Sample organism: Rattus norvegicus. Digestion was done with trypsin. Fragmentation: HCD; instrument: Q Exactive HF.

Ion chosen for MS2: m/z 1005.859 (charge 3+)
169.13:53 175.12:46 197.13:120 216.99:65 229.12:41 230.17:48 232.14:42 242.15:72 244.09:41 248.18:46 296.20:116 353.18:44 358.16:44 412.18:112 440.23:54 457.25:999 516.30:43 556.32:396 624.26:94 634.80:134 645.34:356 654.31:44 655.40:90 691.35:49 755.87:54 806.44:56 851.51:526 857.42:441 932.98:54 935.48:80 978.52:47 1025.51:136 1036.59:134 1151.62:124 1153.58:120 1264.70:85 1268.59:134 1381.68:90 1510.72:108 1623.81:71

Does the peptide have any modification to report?
Yes. The peptide carries the following: a TMT 6/10/11-plex tag on the N-terminus.

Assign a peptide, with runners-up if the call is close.
[+229.1629]-GQTEPDPAQDIELQLDGQPVVVPQGR
Probability: 99%

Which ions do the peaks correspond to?
169.13 [internal-PV-CO] | 175.12 [y1] | 197.13 [internal-PV] | 229.12 [internal-DI] | 230.17 [cleaved tag] | 232.14 [y2] | 242.15 [internal-LQ] | 244.09 [internal-QD] | 296.20 [internal-PVV] | 358.16 [internal-DIE] | 412.18 [internal-DPAQ] | 440.23 [y4-NH3] | 457.25 [y4] | 516.30 [b3] | 556.32 [y5] | 624.26 [internal-PDPAQD] | 645.34 [b4] | 654.31 [internal-PAQDIE] | 851.51 [y8] | 857.42 [b6] | 1025.51 [b8] | 1036.59 [y10] | 1151.62 [y11] | 1153.58 [b9] | 1264.70 [y12] | 1268.59 [b10] | 1381.68 [b11] | 1510.72 [b12] | 1623.81 [b13]

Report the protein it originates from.
Poly [ADP-ribose] polymerase (Parp3, A0A8I5ZLL0), residues 466 to 491.

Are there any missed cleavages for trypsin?
None were missed.

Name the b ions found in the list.
b3, b4, b6, b8, b9, b10, b11, b12 and b13.

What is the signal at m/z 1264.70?
m/z 1264.70, ion y12, the last 12 residues (LDGQPVVVPQGR), charge 1+.